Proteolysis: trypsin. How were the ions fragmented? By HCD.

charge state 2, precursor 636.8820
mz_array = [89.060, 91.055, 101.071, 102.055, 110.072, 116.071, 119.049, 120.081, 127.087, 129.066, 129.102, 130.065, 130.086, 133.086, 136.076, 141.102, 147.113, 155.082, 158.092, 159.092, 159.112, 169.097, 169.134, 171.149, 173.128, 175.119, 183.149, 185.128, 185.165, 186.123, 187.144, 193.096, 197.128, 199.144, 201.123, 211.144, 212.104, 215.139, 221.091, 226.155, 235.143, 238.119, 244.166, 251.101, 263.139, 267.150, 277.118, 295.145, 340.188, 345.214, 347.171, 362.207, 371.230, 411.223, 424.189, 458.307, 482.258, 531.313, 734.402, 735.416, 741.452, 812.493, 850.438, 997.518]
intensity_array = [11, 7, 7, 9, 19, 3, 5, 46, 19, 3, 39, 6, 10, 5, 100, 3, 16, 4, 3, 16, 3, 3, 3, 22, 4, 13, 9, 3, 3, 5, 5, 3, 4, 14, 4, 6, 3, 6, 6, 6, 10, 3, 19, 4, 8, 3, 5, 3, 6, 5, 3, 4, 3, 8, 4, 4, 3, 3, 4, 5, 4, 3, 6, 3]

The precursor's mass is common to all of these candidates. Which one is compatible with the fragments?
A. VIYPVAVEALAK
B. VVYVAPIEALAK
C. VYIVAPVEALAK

Best fit: B
A count of matched b and y ions gives 2 for A, 7 for B and 3 for C.

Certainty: confident
Assigned peaks:
- 102.055: imm E
- 129.102: y1-H2O
- 130.086: y1-NH3
- 136.076: imm Y
- 147.113: y1
- 171.149: a2
- 199.144: b2
- 201.123: y2-NH3
- 340.188: int PIE
- 362.207: b3
- 371.230: y7 2+
- 411.223: int APIE
- 531.313: y5
- 741.452: y7
- 812.493: y8